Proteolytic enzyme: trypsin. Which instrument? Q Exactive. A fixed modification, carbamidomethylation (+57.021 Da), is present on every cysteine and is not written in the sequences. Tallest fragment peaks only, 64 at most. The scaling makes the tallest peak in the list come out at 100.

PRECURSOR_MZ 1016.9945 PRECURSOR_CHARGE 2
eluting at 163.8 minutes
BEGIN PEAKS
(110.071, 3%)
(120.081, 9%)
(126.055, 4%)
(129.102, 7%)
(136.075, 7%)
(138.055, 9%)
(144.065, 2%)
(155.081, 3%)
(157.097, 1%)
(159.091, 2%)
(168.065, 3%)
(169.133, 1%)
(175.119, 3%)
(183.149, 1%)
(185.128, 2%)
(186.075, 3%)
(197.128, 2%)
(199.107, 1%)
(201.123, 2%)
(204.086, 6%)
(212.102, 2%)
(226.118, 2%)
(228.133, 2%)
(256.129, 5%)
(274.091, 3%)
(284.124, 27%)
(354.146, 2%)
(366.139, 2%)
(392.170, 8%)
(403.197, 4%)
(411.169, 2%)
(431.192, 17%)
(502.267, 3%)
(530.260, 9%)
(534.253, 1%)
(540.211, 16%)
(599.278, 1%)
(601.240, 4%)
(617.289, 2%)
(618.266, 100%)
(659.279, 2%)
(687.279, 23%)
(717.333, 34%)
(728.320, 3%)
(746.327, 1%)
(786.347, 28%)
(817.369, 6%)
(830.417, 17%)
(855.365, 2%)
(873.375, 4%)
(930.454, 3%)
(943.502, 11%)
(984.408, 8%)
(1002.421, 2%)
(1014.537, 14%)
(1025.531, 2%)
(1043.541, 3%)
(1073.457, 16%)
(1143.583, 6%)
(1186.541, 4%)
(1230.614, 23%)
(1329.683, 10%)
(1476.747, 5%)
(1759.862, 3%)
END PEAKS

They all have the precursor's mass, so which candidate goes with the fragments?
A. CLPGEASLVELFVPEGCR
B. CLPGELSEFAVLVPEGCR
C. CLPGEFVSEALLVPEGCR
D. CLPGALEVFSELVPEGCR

Result: C, CLPGEFVSEALLVPEGCR. Ion types: b and y; matched: 6 for A, 7 for B, 12 for C and 6 for D.

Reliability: very high, 99%
Annotation:
- 618.266: y5
- 717.333: y6
- 284.124: int PGE
- 1230.614: y11
- 431.192: int PGEF
- 830.417: y7
- 1014.537: y9
- 943.502: y8
- 1329.683: y12
- 120.081: immonium F
- 530.260: int PGEFV
- 392.170: y3
- 1143.583: y10
- 1476.747: y13
- 601.240: y5-NH3
- 175.119: y1
- 1759.862: y16
- 155.081: int PG
- 197.128: int VP
- 185.128: int AL
- 617.289: int PGEFVS
- 169.133: int VP-CO